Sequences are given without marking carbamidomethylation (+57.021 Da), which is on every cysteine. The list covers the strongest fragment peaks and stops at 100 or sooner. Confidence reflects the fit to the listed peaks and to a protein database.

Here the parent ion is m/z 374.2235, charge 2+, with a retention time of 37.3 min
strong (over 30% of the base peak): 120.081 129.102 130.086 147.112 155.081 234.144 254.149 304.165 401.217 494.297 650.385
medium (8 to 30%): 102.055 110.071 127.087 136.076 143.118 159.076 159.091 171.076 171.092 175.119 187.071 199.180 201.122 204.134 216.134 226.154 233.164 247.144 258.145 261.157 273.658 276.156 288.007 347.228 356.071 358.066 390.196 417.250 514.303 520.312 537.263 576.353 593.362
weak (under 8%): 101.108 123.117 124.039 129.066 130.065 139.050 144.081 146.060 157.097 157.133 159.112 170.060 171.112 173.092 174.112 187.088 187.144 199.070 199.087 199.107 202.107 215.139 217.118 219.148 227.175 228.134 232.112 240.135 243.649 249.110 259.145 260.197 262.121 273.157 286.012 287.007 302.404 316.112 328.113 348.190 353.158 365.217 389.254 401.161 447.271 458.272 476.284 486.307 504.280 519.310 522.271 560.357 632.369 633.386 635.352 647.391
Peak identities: 147.112: y1 +K, 234.144: y2 +S, 347.228: y3 +I, 494.297: y4 +F, 593.362: y5 +V, 650.385: y6 +G, 155.081: b2 +PG, 254.149: b3 +V, 401.217: b4 +F, 514.303: b5 +I, 129.102: y1-H2O, 130.086: y1-NH3, 216.134: y2-H2O, 217.118: y2-NH3, 476.284: y4-H2O, 632.369: y6-H2O, 127.087: a2, 226.154: a3, 486.307: a5, 365.217: precursor-H2O++, 157.097: int. GV, 201.122: int. IS, 219.148: int. VF-CO, 233.164: int. FI-CO, 247.144: int. VF, 261.157: int. FI, 304.165: int. GVF, 348.190: int. FIS, 417.250: int. GVFI, 101.108: K immonium, 120.081: F immonium
Match: PGVFISK
Est. probability: 0.99
Mods: none | Mass error: -0.3 ppm | Bonds covered: 6 of 6 | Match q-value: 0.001 | Measured neutral mass: 746.432 Da | Residues whose order the peaks leave open: none

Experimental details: The study's record names Mus musculus and Rattus norvegicus. Sample conditions: material: brain plasma membrane-enriched fraction; genotype: TRPC1 knockout; treatment: affinity purification with anti-TRPC1 antibodies (1A+1B); extract: solubilised in ComplexioLyte CL-91. Proteins were proteolysed with trypsin.